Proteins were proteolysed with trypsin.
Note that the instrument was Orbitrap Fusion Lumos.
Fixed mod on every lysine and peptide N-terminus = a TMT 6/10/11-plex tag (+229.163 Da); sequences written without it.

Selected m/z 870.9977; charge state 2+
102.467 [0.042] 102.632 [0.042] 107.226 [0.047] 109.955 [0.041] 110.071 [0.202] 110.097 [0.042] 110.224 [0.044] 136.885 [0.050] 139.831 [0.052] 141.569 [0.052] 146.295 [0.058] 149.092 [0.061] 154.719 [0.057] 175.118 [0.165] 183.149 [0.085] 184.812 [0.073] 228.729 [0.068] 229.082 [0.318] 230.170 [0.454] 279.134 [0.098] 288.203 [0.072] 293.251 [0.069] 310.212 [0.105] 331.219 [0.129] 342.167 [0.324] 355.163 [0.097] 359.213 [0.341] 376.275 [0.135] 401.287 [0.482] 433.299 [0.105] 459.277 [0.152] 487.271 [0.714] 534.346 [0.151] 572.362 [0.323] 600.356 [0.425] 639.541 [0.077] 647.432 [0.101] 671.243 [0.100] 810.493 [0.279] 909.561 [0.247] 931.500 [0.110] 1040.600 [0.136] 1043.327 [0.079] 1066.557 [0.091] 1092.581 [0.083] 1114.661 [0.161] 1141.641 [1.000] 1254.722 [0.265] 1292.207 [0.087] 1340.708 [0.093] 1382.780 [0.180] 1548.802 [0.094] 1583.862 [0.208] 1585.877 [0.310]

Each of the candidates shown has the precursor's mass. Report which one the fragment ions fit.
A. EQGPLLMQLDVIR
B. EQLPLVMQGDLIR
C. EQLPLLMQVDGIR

B, that is, EQLPLVMQGDLIR. Compare the matched b and y ions: 6 for A, 14 for B and 10 for C.

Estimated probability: 99%
Ion assignments: 175.118 [y1], 230.170 [tag ion], 288.203 [y2], 310.212 [int PLV], 331.219 [a1], 359.213 [b1], 401.287 [y3], 459.277 [a2], 487.271 [b2], 572.362 [a3], 600.356 [b3], 810.493 [b5], 909.561 [b6], 931.500 [y8], 1040.600 [b7], 1141.641 [y10], 1254.722 [y11], 1340.708 [b10], 1382.780 [y12]